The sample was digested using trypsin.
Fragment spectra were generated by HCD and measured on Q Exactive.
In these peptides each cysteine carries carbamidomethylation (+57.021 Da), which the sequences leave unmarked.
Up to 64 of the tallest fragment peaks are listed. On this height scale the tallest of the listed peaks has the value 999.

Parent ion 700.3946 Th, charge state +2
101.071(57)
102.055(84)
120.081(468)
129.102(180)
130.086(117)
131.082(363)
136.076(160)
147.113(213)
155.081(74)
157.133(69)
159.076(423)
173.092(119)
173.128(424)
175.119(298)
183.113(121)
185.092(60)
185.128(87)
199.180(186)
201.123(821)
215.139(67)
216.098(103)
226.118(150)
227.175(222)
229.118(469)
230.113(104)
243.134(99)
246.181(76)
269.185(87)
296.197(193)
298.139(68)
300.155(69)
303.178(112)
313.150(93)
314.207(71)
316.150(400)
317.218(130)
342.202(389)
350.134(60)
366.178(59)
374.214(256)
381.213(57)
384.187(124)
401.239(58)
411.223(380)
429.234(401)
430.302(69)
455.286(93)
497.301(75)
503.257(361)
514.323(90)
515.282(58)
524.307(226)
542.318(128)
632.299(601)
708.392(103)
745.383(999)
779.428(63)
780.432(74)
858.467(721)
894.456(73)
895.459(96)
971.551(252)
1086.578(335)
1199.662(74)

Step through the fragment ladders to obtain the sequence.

Charge 2+ and m/z 700.3946 put the neutral mass of the precursor at 1398.775 Da.

y series, read from the C-terminus, beginning at water plus a proton (19.018):
y1 175.119: +156.101 = R
y2 303.178: +128.059 = Q
y3 374.214: +71.036 = A
y4 503.257: +129.043 = E
y5 632.299: +129.042 = E
y6 745.383: +113.084 = L/I
y7 858.467: +113.084 = L/I
y8 971.551: +113.084 = L/I
y9 1086.578: +115.027 = D
y10 1199.662: +113.084 = L/I
MH+ exceeds the last y ion by 200.12, corresponding to a gap that may be L/I + S, or T + V (this step gives no order)

b series | from N-terminus | start H+ (1.007):
b2 201.123: +200.116 = a gap that may be L/I + S, or T + V (this step gives no order)
b3 314.207: +113.084 = L/I
b4 429.234: +115.027 = D
b5 542.318: +113.084 = L/I

Sequence with mass gaps: <gap 200.116>LDLLLEEAQR. L is written for L/I.

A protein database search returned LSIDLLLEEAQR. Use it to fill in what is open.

Gap 200.116 -> LS (200.116)
Calculated mass 1398.772 Da; observed 1398.775 Da.

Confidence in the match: 0.99
Peak identities:
* 101.071 = Imm-Q
* 102.055 = Imm-E
* 173.128 = a2
* 175.119 = y1
* 183.113 = b2-H2O
* 199.180 = int(LL-CO)
* 201.123 = b2
* 215.139 = int(LE-CO)
* 227.175 = int(LL)
* 229.118 = int(ID)
* 243.134 = int(LE)
* 296.197 = b3-H2O
* 298.139 = int(SID-H2O)
* 303.178 = y2
* 314.207 = b3
* 316.150 = int(SID)
* 342.202 = int(IDL)
* 374.214 = y3
* 401.239 = a4
* 411.223 = b4-H2O
* 429.234 = b4
* 455.286 = int(IDLL)
* 503.257 = y4
* 514.323 = a5
* 524.307 = b5-H2O
* 542.318 = b5
* 632.299 = y5
* 745.383 = y6
* 858.467 = y7
* 971.551 = y8
* 1086.578 = y9
* 1199.662 = y10